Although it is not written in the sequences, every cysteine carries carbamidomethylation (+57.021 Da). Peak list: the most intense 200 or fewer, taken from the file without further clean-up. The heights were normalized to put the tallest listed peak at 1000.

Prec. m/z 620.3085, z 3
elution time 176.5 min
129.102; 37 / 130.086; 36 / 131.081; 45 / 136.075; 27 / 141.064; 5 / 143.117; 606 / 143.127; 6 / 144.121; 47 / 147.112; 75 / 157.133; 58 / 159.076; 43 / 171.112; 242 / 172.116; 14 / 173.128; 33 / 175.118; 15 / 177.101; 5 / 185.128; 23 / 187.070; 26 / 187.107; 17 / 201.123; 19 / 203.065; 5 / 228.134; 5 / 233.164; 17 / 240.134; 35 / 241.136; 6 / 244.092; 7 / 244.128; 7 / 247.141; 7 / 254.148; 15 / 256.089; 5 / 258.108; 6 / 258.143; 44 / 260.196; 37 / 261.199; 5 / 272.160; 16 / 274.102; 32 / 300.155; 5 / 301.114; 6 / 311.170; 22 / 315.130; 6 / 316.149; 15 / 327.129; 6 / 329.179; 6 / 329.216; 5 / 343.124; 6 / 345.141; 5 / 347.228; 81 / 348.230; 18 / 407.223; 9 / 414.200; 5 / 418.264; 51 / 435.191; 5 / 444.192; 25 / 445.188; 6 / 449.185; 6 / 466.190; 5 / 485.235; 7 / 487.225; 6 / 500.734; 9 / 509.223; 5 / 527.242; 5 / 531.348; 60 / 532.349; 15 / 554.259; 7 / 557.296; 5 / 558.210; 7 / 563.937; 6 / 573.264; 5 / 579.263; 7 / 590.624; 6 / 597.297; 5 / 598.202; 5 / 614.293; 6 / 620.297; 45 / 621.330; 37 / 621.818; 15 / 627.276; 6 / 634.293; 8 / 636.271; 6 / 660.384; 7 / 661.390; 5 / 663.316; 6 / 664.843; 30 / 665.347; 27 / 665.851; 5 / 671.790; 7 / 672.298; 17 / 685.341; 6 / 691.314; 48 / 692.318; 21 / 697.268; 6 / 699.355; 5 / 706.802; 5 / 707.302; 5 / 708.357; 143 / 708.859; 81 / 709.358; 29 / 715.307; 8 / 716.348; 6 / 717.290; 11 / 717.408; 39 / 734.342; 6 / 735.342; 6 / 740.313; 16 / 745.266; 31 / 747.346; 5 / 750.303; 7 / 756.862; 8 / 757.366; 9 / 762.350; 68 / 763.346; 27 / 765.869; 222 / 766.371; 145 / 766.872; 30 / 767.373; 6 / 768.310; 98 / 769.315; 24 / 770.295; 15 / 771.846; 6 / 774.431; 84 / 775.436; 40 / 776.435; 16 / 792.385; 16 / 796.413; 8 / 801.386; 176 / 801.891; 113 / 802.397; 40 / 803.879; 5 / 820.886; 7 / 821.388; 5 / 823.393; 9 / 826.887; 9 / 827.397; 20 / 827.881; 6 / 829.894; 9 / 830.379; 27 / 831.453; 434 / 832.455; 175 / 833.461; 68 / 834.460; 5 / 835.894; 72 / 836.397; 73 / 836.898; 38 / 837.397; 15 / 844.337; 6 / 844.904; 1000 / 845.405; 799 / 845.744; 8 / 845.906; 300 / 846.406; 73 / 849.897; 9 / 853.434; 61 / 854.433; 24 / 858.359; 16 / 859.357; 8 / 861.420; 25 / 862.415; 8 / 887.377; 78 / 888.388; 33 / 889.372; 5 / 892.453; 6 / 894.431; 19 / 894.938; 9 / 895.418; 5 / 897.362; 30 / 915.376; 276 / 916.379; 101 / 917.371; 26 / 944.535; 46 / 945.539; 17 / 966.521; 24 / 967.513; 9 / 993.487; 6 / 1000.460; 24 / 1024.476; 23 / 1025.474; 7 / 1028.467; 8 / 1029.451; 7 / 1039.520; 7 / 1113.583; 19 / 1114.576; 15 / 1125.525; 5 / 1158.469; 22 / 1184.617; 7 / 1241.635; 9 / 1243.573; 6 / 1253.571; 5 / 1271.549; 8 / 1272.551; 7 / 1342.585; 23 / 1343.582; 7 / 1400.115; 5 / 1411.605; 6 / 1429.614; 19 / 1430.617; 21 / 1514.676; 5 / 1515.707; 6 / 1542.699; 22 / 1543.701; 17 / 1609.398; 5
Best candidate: no confident match

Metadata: Peptides were produced with trypsin as the protease. Note that the data were acquired on Q Exactive with HCD fragmentation.